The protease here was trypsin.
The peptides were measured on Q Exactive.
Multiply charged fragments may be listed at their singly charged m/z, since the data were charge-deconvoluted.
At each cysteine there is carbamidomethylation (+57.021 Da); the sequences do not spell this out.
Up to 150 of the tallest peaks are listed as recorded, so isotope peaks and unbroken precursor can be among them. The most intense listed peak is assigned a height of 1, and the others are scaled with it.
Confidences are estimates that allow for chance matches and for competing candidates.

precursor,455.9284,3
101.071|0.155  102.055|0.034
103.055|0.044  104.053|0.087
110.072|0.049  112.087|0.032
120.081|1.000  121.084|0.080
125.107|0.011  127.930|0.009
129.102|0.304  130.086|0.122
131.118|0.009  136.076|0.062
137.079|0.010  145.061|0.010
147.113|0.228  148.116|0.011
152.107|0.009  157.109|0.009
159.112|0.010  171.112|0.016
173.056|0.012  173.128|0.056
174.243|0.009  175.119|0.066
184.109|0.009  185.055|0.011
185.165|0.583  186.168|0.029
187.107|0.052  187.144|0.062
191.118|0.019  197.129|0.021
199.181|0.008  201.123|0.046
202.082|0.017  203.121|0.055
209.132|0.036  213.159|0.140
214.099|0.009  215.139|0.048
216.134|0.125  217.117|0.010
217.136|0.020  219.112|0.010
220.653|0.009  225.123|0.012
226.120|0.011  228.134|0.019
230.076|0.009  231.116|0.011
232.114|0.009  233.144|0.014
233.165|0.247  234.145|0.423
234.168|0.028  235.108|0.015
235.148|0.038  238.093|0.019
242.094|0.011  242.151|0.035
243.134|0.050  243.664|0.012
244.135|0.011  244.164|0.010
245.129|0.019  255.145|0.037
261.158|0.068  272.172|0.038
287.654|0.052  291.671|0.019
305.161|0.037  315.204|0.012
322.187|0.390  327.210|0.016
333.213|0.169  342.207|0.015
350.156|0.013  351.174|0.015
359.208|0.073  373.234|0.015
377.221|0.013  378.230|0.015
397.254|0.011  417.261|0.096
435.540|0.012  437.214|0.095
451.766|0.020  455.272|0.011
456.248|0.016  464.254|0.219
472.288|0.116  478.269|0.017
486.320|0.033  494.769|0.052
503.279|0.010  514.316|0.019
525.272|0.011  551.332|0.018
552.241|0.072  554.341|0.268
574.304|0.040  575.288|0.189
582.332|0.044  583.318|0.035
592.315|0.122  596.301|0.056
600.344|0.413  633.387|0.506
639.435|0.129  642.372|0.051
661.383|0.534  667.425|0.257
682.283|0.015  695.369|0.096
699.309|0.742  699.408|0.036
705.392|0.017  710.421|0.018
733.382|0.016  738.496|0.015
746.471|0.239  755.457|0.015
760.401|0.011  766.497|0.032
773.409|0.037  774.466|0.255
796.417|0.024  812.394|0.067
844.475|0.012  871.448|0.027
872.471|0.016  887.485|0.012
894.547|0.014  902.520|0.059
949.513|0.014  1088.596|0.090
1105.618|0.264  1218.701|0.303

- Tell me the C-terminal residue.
  K = lysine.

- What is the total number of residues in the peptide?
  A total of 11 residues.

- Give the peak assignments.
  y1 +K at 147.113, y2 +S at 234.145, y3 +V at 333.213, y4 +M at 464.254, y5 +Q at 592.315, y6 +L at 705.392, y8 +PF at 949.513, y9 +R at 1105.618, y10 +I at 1218.701, b2 +FI at 261.158, b3 +R at 417.261, b3^2+ at 209.132, b4 +P at 514.316, b5 +F at 661.383, b6 +L at 774.466, b7 +Q at 902.520, b7^2+ at 451.766, y1-18 at 129.102, y1-17 at 130.086, y2-18 at 216.134, y2-17 at 217.117, y3-18 at 315.204, y5-18 at 574.304, y5-17 at 575.288, y5-18^2+ at 287.654, y9-17 at 1088.596, b5-18^2+ at 322.187, a2 at 233.165, a4 at 486.320, a5 at 633.387, a6 at 746.471, internal-VS-28 at 159.112, internal-VS at 187.107, internal-MV-28 at 203.121, internal-PF-28 at 217.136, internal-MV at 231.116, internal-LQ at 242.151, internal-PF at 245.129, immonium Q at 101.071, immonium M at 104.053, immonium R-17 at 112.087, immonium F at 120.081, immonium F 13C at 121.084, y1 13C at 148.116, a2 13C at 234.168, y2 13C at 235.148

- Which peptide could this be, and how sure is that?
  FIRPFLQMVSK
Confidence: almost certain, 99%

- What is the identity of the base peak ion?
  The signal at m/z 120.081 is annotated immonium F: the immonium ion of phenylalanine.

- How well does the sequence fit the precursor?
  Calculated m/z: 455.9286; error: -0.4 ppm.

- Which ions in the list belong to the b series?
  b2, b3, b4, b5, b6 and b7.

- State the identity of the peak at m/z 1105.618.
  The peak at m/z 1105.618 comes from y9, that is, the last 9 residues (RPFLQMVSK), charge 1+.